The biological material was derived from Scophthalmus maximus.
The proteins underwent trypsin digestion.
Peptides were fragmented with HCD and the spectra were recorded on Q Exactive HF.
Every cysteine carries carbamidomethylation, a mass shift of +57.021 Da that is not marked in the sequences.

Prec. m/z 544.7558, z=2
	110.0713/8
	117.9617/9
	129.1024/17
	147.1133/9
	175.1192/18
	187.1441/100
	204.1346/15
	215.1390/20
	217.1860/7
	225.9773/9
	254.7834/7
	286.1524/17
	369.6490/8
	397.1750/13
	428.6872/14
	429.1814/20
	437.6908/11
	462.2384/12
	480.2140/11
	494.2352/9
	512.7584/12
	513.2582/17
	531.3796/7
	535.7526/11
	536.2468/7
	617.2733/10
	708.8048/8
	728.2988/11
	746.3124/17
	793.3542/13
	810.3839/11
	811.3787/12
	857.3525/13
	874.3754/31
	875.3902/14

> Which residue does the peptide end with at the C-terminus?
Lysine, K.

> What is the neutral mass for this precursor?
The value is 1087.497 Da, the product of (m/z − 1.00728) and 2.

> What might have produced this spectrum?
TLQEHM(+15.99)EGK (confident, 99%)

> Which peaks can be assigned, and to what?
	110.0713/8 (H immonium)
	117.9617/9 (unknown)
	129.1024/17 (y1-H2O)
	147.1133/9 (y1)
	175.1192/18 (unknown)
	187.1441/100 (a2)
	204.1346/15 (y2)
	215.1390/20 (b2)
	217.1860/7 (unknown)
	225.9773/9 (unknown)
	254.7834/7 (unknown)
	286.1524/17 (unknown)
	369.6490/8 (unknown)
	397.1750/13 (unknown)
	428.6872/14 (y7-H2O++)
	429.1814/20 (y7-NH3++)
	437.6908/11 (y7++)
	462.2384/12 (unknown)
	480.2140/11 (y4)
	494.2352/9 (y8++)
	512.7584/12 (prec-CH4SO++)
	513.2582/17 (unknown)
	531.3796/7 (unknown)
	535.7526/11 (prec-H2O++)
	536.2468/7 (prec-NH3++)
	617.2733/10 (y5)
	708.8048/8 (unknown)
	728.2988/11 (y6-H2O)
	746.3124/17 (y6)
	793.3542/13 (unknown)
	810.3839/11 (unknown)
	811.3787/12 (unknown)
	857.3525/13 (y7-NH3)
	874.3754/31 (y7)
	875.3902/14 (unknown)

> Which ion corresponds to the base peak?
You are looking at a2 at m/z 187.1441, which corresponds to the first 2 residues (TL), charge 1+, minus CO.

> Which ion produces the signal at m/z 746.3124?
m/z 746.3124, ion y6, the last 6 residues (EHMEGK), charge 1+.

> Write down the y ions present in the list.
y1, y2, y4, y5, y6, y7 and y8.

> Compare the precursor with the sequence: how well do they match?
We calculate m/z 544.7557, so the error is +0.2 ppm.